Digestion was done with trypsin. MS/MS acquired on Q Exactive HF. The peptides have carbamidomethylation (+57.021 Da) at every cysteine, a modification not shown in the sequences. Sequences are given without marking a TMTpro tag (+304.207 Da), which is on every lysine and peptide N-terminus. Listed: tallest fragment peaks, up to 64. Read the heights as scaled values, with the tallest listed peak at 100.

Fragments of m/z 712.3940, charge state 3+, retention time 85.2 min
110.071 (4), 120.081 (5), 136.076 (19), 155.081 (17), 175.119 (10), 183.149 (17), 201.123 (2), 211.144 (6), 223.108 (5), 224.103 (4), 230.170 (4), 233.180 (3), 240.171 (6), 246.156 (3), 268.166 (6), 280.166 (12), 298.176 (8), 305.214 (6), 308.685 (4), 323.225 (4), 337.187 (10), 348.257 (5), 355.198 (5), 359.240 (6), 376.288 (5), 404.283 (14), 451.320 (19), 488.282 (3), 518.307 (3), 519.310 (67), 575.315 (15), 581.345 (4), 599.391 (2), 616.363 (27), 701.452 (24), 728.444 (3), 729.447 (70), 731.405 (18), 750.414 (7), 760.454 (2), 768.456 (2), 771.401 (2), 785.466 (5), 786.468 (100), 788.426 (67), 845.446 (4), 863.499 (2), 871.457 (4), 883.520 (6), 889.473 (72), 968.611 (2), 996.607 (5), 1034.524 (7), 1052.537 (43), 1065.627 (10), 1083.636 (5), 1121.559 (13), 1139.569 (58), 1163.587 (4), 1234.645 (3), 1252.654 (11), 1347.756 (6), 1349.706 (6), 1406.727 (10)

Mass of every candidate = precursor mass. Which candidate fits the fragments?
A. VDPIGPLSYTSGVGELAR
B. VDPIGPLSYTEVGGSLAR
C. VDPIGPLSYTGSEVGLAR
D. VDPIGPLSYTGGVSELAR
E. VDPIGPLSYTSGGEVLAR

D.

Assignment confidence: 99%
Assignments: 175.119 y1+, 246.156 y2+, 359.240 y3+, 488.282 y4+, 575.315 y5+, 731.405 y7+, 788.426 y8+, 889.473 y9+, 1052.537 y10+, 1139.569 y11+, 1252.654 y12+, 1349.706 y13+, 1406.727 y14+, 404.283 b1+, 519.310 b2+, 616.363 b3+, 729.447 b4+, 786.468 b5+, 883.520 b6+, 996.607 b7+, 1083.636 b8+, 1347.756 b10+, 771.401 y8-NH3+, 871.457 y9-H2O+, 1034.524 y10-H2O+, 1121.559 y11-H2O+, 1234.645 y12-H2O+, 768.456 b5-H2O+, 1065.627 b8-H2O+, 376.288 a1+, 701.452 a4+, 968.611 a7+, 155.081 internal GP, 183.149 internal PI-CO, 201.123 internal LS, 211.144 internal PI, 268.166 internal PIG, 280.166 internal PLS-H2O, 298.176 internal PLS, 355.198 internal GPLS, 136.076 imm Y, 305.214 intact tag